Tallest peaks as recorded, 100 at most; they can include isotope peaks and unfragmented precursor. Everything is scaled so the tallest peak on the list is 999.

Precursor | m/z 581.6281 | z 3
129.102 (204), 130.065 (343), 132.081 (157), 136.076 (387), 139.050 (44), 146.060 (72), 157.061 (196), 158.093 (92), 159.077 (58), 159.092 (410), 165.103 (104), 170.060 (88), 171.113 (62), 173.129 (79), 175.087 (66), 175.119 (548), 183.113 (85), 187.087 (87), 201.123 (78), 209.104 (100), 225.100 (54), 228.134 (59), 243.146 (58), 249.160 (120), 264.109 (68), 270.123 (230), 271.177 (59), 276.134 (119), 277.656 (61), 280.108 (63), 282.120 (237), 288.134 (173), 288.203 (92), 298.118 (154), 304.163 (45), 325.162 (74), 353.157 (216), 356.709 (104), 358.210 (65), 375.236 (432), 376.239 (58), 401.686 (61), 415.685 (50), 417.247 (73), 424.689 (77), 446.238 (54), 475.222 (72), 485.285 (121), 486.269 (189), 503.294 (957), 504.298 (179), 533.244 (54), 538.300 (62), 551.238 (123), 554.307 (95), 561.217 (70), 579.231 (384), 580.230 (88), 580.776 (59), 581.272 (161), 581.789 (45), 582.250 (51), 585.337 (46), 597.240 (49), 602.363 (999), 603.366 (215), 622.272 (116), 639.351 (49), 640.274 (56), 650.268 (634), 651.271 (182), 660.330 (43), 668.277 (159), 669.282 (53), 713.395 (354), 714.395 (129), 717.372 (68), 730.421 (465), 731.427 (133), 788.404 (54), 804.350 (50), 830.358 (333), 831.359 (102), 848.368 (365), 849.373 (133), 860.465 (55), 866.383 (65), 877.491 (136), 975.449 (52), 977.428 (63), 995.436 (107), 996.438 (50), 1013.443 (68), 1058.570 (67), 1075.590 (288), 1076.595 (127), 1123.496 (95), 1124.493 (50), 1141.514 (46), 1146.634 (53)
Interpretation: EWGSHAPTFQVQSIR
Conf.: very high, 99%
Calculated monoisotopic mass: 1741.8536 Da
Precursor mass error: +5.1 ppm
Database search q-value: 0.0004
Protein: Beta-crystallin A4 (CRYBA4, P53673)
Protein's organism: Homo sapiens
Stretches of unproven order: E1-H5, P7-T8
Identified fragments:
158.09 → y1-NH3
159.09 → imm. W
173.13 → int. SI-CO
175.12 → y1
183.11 → int. SI-H2O
201.12 → int. SI
209.10 → int. HA
225.10 → int. SH
228.13 → int. QV
243.15 → y4-H2O^2
264.11 → int. GSH-H2O
271.18 → y2-NH3
276.13 → int. FQ
282.12 → int. GSH
288.13 → a2
288.20 → y2
298.12 → b2-H2O
353.16 → int. GSHA
356.71 → y6-H2O^2
358.21 → y3-NH3
375.24 → y3
376.24 → y3 iso1
424.69 → b8-H2O^2
485.29 → y4-H2O
486.27 → y4-NH3
503.29 → y4
504.30 → y4 iso1
538.30 → y9^2
579.23 → b5-H2O
580.23 → b5-H2O iso1
585.34 → y5-NH3
597.24 → b5
602.36 → y5
603.37 → y5 iso1
650.27 → b6-H2O
651.27 → b6-H2O iso1
668.28 → b6
669.28 → b6 iso1
713.40 → y6-NH3
714.40 → y6-NH3 iso1
730.42 → y6
731.43 → y6 iso1
848.37 → b8-H2O
849.37 → b8-H2O iso1
860.47 → y7-NH3
866.38 → b8
877.49 → y7
995.44 → b9-H2O
996.44 → b9-H2O iso1
1013.44 → b9
1058.57 → y9-NH3
1075.59 → y9
1076.60 → y9 iso1
1123.50 → b10-H2O
1124.49 → b10-H2O iso1
1141.51 → b10
1146.63 → y10

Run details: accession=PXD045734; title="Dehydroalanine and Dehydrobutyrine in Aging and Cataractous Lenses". In terms of species, the sample is from Homo sapiens. Conditions of this sample: material: lens fiber cells; extract: urea-soluble fraction; lens region: inner nucleus. Protease used: trypsin. Acquisition details: instrument Q Exactive, fragmentation HCD.